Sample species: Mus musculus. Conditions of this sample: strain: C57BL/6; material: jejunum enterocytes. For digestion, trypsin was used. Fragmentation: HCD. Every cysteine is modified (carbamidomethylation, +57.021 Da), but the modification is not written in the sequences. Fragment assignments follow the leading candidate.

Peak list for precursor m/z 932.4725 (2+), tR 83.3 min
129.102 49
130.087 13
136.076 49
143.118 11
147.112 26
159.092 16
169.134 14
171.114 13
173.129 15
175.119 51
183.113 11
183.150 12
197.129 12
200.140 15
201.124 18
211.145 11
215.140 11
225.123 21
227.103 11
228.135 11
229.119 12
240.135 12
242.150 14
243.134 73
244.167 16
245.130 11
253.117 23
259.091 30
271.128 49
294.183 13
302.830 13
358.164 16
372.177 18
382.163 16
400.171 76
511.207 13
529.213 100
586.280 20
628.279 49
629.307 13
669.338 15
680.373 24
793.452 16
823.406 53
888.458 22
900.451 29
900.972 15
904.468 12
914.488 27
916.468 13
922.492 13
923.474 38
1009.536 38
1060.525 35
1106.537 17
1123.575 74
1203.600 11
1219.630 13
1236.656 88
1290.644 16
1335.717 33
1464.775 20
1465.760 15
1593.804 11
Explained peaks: 129.102 = y(1)-H2O | 130.087 = y(1)-NH3 | 147.112 = y(1) | 173.129 = internal LS-CO | 183.113 = internal LS-H2O | 200.140 = internal LN-CO | 201.124 = internal LS | 228.135 = internal LN | 229.119 = internal EV | 243.134 = a(2) | 253.117 = b(2)-H2O | 259.091 = internal EE | 271.128 = b(2) | 372.177 = a(3) | 382.163 = b(3)-H2O | 400.171 = b(3) | 511.207 = b(4)-H2O | 529.213 = b(4) | 628.279 = b(5) | 680.373 = y(6) | 793.452 = y(7) | 922.492 = y(8) | 923.474 = prec-H2O²⁺ | 1009.536 = y(9) | 1106.537 = y(10)-NH3 | 1123.575 = y(10) | 1219.630 = y(11)-NH3 | 1236.656 = y(11) | 1335.717 = y(12) | 1464.775 = y(13) | 1593.804 = y(14)
Top candidate: (+42.01)-DLEEVLNSELSGNFKK (prob. 80%)
Measured neutral mass: 1862.930 Da